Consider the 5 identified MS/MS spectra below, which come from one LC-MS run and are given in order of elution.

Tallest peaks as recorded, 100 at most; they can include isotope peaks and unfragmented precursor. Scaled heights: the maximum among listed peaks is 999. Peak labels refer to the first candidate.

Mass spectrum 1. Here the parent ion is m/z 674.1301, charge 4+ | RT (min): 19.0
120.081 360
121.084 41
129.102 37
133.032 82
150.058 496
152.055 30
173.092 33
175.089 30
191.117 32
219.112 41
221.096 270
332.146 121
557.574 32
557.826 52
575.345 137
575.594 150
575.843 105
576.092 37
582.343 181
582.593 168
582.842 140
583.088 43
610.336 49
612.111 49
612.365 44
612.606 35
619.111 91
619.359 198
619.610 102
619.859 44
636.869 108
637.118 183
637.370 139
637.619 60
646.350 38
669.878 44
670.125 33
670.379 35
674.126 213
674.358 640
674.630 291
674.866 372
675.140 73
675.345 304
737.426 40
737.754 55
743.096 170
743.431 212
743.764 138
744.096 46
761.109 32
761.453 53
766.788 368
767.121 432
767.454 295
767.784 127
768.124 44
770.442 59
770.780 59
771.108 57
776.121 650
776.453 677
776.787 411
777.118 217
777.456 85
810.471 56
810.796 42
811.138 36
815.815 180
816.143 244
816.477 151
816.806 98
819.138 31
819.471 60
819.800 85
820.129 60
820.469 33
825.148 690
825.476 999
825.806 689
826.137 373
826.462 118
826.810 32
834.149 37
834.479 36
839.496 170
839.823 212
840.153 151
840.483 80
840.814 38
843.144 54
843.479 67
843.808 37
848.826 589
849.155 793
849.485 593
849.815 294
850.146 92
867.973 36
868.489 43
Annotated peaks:
y1 +M	150.06
y2 +A	221.10
y15(2+)	867.97
b3(2+) +[+42.0106]-SSK	173.09
b19(3+)	743.10
b20(3+) +V	776.12
b21(3+) +F	825.15
b22(3+) +A	848.83
precursor-NH3(4+)	669.88
precursor(4+)	674.13
internal FA-CO	191.12
internal FA	219.11
immonium F	120.08
immonium F 13C	121.08
precursor-NH3(4+) 13C	670.13
precursor-NH3(4+) 13C2	670.38
b19(3+) 13C	743.43
b19(3+) 13C2	743.76
b19(3+) 13C3	744.10
b20(3+) 13C	776.45
b20(3+) 13C2	776.79
b20(3+) 13C3	777.12
b21(3+) 13C	825.48
b21(3+) 13C2	825.81
b21(3+) 13C3	826.14
b22(3+) 13C	849.16
b22(3+) 13C2	849.49
b22(3+) 13C3	849.82
Match: [+42.0106]-SSKRTKTKTKKRPQRATSNVFAM [90%]
Measured neutral mass: 2692.491 Da

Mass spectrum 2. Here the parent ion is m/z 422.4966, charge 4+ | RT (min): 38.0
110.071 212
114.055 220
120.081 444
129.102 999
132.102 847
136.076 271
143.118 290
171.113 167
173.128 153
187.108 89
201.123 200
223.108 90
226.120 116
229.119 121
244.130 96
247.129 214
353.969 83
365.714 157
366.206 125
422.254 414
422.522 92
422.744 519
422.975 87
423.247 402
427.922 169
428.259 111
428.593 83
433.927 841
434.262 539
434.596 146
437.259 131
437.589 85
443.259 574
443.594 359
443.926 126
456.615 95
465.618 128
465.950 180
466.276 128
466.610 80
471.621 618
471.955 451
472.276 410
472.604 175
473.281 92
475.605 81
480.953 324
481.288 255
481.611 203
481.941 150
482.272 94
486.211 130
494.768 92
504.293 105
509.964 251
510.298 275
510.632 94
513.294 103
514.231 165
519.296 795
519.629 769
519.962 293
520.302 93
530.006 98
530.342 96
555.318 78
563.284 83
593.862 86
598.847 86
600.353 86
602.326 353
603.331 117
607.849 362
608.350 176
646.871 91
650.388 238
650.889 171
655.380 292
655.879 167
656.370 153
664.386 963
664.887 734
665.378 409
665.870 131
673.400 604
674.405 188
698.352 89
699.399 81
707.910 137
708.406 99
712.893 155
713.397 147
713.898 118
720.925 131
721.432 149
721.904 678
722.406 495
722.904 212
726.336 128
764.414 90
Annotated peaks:
y1 +L	132.10
y2 +D	247.13
b1 +[+42.0106]-A	114.06
b10(2+)	607.85
b11(2+) +I	664.39
b11(3+)	443.26
b12(2+) +L	720.93
b12(3+)	480.95
b13(3+) +D	519.30
y2-H2O	229.12
y12-NH3(2+)	721.43
b9-H2O(2+)	555.32
b11-H2O(2+)	655.38
b11(3+) 13C	443.59
b11(3+) 13C2	443.93
b12(3+) 13C	481.29
b13(3+) 13C	519.63
b13(3+) 13C2	519.96
b10(2+) 13C	608.35
b11-H2O(2+) 13C	655.88
b11(2+) 13C	664.89
Match: [+42.0106]-ADKEKKKKESILDL [99%]
Measured neutral mass: 1685.957 Da

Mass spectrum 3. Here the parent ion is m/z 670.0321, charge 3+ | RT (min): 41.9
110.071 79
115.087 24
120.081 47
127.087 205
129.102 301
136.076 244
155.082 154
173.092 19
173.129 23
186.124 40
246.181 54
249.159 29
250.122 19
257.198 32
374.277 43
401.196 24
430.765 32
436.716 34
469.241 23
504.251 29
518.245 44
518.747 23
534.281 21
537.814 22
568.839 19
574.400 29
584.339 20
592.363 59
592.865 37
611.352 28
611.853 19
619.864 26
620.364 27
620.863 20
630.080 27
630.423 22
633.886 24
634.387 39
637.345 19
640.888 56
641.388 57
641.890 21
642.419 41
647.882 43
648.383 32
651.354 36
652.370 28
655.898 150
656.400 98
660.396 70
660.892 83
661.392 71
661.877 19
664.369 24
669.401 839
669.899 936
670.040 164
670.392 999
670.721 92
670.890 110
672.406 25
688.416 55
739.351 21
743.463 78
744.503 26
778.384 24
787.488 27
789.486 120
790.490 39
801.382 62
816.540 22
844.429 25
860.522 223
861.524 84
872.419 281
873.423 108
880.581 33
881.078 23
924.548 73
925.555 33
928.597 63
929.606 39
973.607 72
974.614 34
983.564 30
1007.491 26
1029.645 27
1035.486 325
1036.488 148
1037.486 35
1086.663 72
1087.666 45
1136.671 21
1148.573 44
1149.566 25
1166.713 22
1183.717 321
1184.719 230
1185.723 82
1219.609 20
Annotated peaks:
y2 +KV	246.18
y3 +K	374.28
y7	789.49
y8 +A	860.52
y8(2+)	430.77
y9 +I	973.61
y10 +Y	1136.67
y10(2+)	568.84
b9	801.38
b9(2+)	401.20
b10 +A	872.42
b10(2+)	436.72
b11 +Y	1035.49
b11(2+)	518.25
b12 +I	1148.57
b13 +A	1219.61
a2	115.09
a10	844.43
a11	1007.49
immonium Y	136.08
b11(2+) 13C	518.75
y7 13C	790.49
y8 13C	861.52
b10 13C	873.42
y9 13C	974.61
b11 13C	1036.49
b11 13C2	1037.49
Match: AADSRATAGAYIASQTVKKV [90%]
Measured neutral mass: 2007.074 Da

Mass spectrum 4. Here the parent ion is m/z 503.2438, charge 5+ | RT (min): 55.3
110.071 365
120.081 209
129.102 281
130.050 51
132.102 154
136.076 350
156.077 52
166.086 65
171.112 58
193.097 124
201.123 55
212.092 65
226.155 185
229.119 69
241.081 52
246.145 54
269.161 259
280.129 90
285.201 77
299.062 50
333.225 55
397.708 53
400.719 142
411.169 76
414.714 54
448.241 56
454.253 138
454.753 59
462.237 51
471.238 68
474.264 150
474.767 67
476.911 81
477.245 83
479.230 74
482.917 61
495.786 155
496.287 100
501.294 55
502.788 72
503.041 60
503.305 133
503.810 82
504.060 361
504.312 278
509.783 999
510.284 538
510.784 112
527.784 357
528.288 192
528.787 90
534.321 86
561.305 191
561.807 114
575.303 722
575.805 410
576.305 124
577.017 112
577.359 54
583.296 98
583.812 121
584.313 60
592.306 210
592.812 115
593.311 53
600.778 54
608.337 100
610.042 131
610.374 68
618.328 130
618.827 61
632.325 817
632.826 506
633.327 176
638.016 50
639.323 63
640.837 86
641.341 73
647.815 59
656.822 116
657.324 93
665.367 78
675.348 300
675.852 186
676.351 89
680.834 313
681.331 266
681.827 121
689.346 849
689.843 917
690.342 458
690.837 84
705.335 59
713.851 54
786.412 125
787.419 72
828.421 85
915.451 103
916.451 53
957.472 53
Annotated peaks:
y1 +L	132.10
y2 +H	269.16
y3(3+) +H	136.08
y6(2+) +RTM	397.71
y7(2+) +L	454.25
y8(2+) +F	527.78
y9(2+) +E	592.31
y10(2+) +E	656.82
y11(2+) +N	713.85
b2 +PK	226.16
b6	608.34
b7 +G	665.37
b8 +Y	828.42
b8(2+)	414.71
b9 +E	957.47
b9(2+)	479.23
b11(2+) +EN	600.78
y9-H2O(2+)	583.30
y10-H2O(2+)	647.82
y11-NH3(2+)	705.34
immonium H	110.07
immonium F	120.08
y7(2+) 13C	454.75
y8(2+) 13C	528.29
y8(2+) 13C2	528.79
y9(2+) 13C	592.81
y9(2+) 13C2	593.31
y10(2+) 13C	657.32
Match: PKGPVEGYEENEEFLRTMHHL [99%]
Measured neutral mass: 2511.183 Da

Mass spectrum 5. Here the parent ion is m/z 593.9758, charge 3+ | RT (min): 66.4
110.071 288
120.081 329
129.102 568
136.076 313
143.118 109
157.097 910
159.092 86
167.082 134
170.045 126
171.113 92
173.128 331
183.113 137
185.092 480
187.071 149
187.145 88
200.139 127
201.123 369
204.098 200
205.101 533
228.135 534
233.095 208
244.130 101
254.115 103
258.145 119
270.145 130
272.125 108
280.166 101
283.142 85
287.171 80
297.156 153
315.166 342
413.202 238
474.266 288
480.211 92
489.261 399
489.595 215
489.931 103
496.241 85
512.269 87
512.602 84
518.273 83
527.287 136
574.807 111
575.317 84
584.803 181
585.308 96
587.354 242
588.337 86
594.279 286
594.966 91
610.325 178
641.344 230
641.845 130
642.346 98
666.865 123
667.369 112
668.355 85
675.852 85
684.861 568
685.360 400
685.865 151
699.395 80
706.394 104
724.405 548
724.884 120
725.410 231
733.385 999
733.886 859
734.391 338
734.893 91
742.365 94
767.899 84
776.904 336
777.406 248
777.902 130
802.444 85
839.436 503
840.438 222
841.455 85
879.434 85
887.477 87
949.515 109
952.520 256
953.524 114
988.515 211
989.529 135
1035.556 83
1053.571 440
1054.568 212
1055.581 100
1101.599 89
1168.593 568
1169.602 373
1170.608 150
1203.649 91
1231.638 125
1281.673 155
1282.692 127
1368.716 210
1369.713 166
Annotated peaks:
y4	474.27
y5 +I	587.35
y6 +H	724.41
y7 +D	839.44
y8 +L	952.52
y9 +T	1053.57
y9(2+)	527.29
y10 +D	1168.59
y10(2+)	584.80
y11 +I	1281.67
y11(2+)	641.34
y12 +S	1368.72
y12(2+)	684.86
y13(2+) +P	733.39
y14(2+) +S	776.90
y14(3+)	518.27
b3 +GGL	228.14
b4 +S	315.17
y6-H2O	706.39
y9-H2O	1035.56
y12-H2O(2+)	675.85
y14-H2O(2+)	767.90
b4-H2O	297.16
a3	200.14
a4	287.17
internal GL-CO	143.12
internal SP-CO	157.10
internal SP-H2O	167.08
internal GL	171.11
internal LS-CO	173.13
internal LS-H2O	183.11
internal SP	185.09
internal LS	201.12
internal SPS-H2O	254.12
internal GLS	258.15
internal SPS	272.13
internal PSID	413.20
immonium H	110.07
y10(2+) 13C	585.31
y11(2+) 13C	641.85
y11(2+) 13C2	642.35
y12(2+) 13C	685.36
y12(2+) 13C2	685.87
y6 13C	725.41
y13(2+) 13C	733.89
y13(2+) 13C2	734.39
y13(2+) 13C3	734.89
y14(2+) 13C	777.41
y14(2+) 13C2	777.90
y7 13C	840.44
y8 13C	953.52
y9 13C	1054.57
y9 13C2	1055.58
y10 13C	1169.60
y10 13C2	1170.61
y12 13C	1369.71
Match: GGLSPSIDTLDHIRALD [90%]
Measured neutral mass: 1778.906 Da

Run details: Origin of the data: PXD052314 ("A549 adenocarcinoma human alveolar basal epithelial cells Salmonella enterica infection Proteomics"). The study covers Escherichia coli and Homo sapiens. Sample details: strain: A549; material: cells. Digestion enzyme: none used. The spectra come from Orbitrap Exploris 480, and fragmentation was by HCD.